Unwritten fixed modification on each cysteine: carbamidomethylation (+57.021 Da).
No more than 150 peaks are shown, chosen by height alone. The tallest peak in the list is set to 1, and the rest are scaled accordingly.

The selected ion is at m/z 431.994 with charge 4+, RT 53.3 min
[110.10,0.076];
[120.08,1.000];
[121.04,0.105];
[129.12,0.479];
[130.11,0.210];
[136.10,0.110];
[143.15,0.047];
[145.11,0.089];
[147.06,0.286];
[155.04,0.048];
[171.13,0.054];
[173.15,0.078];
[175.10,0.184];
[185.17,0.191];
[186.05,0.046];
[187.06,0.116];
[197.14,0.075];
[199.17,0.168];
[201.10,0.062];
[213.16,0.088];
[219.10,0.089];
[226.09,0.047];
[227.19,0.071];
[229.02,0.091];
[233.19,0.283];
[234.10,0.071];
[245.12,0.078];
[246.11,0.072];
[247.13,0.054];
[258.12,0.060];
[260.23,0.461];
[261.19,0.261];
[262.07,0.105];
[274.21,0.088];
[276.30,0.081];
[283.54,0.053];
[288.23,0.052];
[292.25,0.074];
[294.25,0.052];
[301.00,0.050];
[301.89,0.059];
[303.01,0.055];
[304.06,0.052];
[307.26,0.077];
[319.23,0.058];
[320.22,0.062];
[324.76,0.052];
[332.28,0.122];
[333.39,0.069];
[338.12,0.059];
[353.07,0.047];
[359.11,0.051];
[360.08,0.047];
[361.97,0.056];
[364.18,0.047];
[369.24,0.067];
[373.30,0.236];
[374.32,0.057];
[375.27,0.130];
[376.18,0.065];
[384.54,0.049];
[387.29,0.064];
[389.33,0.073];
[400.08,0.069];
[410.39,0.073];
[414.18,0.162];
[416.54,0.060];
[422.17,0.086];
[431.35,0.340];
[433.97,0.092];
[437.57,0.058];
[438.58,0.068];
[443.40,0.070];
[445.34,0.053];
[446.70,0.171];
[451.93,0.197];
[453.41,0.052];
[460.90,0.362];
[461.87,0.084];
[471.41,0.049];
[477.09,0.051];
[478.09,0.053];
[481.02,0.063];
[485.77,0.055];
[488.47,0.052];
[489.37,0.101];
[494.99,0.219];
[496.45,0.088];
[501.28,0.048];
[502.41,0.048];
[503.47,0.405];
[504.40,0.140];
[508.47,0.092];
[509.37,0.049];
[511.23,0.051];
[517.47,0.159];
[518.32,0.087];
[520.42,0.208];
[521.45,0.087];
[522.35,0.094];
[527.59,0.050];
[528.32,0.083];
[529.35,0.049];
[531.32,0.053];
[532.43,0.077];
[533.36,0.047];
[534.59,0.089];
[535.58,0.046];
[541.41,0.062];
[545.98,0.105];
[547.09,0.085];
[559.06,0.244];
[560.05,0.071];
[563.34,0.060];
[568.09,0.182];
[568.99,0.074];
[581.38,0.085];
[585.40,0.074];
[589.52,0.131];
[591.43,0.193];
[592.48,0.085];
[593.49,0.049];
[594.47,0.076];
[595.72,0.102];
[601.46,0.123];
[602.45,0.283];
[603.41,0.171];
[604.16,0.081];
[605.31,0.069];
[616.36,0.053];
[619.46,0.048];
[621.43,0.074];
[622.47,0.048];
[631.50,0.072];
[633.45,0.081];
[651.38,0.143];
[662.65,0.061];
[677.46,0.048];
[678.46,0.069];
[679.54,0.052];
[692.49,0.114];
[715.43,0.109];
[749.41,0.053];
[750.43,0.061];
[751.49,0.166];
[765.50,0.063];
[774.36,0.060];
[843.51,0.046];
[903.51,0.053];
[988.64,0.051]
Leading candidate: KYNCRPTITAFLIK, probability 99%
Mods: only the fixed ones | Intensity explained: 28% | Cleavages seen: 8 of 13 | From protein: Dihydrolipoamide acetyltransferase component of pyruvate dehydrogenase complex (TGME49_319920, A0A125YJJ9) | Residues: 479-492 | Protein's organism: Toxoplasma gondii | Order taken from the database: K1-Y2, N3-T7
Fragment matches: 120.08 is imm(F); 129.12 is y1-H2O; 136.10 is imm(Y); 147.06 is y1; 260.23 is y2; 274.21 is b2-H2O; 292.25 is b2; 373.30 is y3; 374.32 is y3 13C; 451.93 is b7-H2O++ or b11+++; 460.90 is b7++; 508.47 is b8-H2O++; 517.47 is b8++; 520.42 is y4; 521.45 is y4 13C; 568.09 is b9++; 591.43 is y5; 592.48 is y5 13C; 692.49 is y6

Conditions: The material is from Toxoplasma gondii. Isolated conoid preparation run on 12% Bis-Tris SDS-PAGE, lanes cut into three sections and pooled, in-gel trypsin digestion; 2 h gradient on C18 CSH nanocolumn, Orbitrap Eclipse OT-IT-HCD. Protein cleavage by trypsin. Acquired on Orbitrap Eclipse. Low-resolution MS/MS; allow 0.5 m/z on fragment masses.